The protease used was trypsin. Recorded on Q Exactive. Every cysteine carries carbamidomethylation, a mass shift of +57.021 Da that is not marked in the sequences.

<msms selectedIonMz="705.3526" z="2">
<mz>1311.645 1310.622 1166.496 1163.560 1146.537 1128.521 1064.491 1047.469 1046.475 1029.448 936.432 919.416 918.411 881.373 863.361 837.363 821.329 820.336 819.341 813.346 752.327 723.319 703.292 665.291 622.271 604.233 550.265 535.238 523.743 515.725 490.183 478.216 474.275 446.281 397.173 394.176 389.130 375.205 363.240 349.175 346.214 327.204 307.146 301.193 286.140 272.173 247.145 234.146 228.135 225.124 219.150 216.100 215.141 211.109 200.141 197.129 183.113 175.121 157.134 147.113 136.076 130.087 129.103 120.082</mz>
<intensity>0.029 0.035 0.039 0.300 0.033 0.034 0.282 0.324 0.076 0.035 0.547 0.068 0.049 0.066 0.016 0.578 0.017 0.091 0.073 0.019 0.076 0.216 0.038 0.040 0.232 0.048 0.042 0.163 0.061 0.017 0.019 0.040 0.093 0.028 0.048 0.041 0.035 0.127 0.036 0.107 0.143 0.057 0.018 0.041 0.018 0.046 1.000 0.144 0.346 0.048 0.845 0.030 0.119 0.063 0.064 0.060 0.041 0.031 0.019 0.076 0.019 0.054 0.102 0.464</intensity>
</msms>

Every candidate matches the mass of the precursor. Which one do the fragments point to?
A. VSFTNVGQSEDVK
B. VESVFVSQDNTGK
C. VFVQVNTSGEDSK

The peptide is VFVQVNTSGEDSK (C). How many b and y ions does each candidate match? 2 for A, 2 for B and 15 for C.

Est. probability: 0.99
Fragment matches: y1 +K at 147.113; y2 +S at 234.146; y3 +D at 349.175; y4 +E at 478.216; y5 +G at 535.238; y6 +S at 622.271; y7 +T at 723.319; y8 +N at 837.363; y9 +V at 936.432; y10 +Q at 1064.491; y11 +V at 1163.560; y12 +F at 1310.622; b2 +VF at 247.145; b3 +V at 346.214; b4 +Q at 474.275; y1-H2O at 129.103; y1-NH3 at 130.087; y8-NH3 at 820.336; y10-H2O at 1046.475; y10-NH3 at 1047.469; y10-H2O 2+ at 523.743; y11-NH3 at 1146.537; a2 at 219.150; a4 at 446.281; internal VQ-CO at 200.141; internal NT at 216.100; internal VQ at 228.135; internal VQV at 327.204; internal FVQ at 375.205; internal SGED at 389.130; imm. F at 120.082